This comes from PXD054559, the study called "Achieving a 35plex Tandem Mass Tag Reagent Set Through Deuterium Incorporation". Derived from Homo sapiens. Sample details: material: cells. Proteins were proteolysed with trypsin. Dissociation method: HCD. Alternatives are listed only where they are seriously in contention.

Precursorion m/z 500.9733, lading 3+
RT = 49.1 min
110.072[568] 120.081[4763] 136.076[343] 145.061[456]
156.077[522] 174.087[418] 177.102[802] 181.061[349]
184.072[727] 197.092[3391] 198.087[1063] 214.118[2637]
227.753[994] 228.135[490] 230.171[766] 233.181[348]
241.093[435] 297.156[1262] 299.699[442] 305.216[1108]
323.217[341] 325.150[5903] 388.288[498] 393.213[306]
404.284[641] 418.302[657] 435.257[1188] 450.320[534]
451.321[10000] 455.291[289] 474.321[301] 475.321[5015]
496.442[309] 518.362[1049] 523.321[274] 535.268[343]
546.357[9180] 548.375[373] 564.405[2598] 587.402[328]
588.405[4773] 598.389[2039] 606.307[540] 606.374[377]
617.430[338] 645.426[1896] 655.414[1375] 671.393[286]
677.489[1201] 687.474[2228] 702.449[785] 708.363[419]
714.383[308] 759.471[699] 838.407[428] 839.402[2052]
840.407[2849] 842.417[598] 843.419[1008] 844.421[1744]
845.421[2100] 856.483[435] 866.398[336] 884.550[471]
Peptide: (+304.21)-LGAVGGSGFK(+304.21), 99%
Modified residues: a TMTpro tag on the N-terminus and a TMTpro tag on K10
Formula: C56[13C]14H115N13[15N]4O18
Calculated mass: 1499.8957 Da
Error: +1.6 ppm
Explained intensity: 47%
Bond coverage: 9 of 9
Protein: Elongator complex protein 1 (ELP1, O95163)
Measured neutral mass: 1499.898 Da
Stretches of unproven order: none
Identified fragments:
451.32,y1
546.36,b3
475.32,b2
120.08,immonium F
214.12,int. VGG
598.39,y2
645.43,b4
655.41,y3
305.22,tag ion
518.36,a3
702.45,b5
759.47,b6
418.30,b1
228.14,int. GAV
145.06,int. GS
299.70,y2++
856.48,y6
617.43,a4